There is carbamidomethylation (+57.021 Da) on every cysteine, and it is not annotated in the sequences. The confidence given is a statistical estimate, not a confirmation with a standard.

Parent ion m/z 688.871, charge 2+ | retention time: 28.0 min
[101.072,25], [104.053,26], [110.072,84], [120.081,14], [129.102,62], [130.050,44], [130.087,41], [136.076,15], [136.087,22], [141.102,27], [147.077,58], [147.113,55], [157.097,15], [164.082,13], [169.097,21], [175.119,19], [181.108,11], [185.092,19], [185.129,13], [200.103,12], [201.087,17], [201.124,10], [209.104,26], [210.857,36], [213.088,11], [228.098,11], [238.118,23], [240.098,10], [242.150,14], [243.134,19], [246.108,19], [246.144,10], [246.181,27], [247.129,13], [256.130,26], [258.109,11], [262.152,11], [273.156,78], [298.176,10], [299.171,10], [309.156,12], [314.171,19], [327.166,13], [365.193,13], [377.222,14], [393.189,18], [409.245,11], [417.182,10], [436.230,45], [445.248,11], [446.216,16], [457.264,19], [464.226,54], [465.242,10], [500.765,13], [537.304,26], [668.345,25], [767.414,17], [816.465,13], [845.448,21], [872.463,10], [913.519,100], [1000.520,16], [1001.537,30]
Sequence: APSAHPPTLQMVK (very strong)
Chemical formula: C61H101N17O17S
Calculated mass: 1375.7282 Da
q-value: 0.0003
Labelled peaks:
147.113: y(1)+
246.181: y(2)+
377.222: y(3)+
816.465: y(7)+
913.519: y(8)+
457.264: y(8)++
169.097: b(2)+
256.130: b(3)+
327.166: b(4)+
464.226: b(5)+
872.463: b(9)+
1000.520: b(10)+
500.765: b(10)++
129.102: y(1)-H2O+
130.087: y(1)-NH3+
238.118: b(3)-H2O+
309.156: b(4)-H2O+
446.216: b(5)-H2O+
141.102: a(2)+
299.171: a(4)+
436.230: a(5)+
157.097: internal-PS-CO
181.108: internal-AH-CO
185.092: internal-PS
209.104: internal-AH
242.150: internal-LQ
393.189: internal-PSAH
409.245: internal-PPTL
537.304: internal-PPTLQ
668.345: internal-PPTLQM
101.072: Q immonium
104.053: M immonium
110.072: H immonium

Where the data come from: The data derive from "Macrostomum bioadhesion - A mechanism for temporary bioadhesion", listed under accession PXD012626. Sample species: Macrostomum lignano. Sample conditions: strain: DV1. Proteins were proteolysed with trypsin. Recorded with HCD fragmentation (instrument: Q Exactive).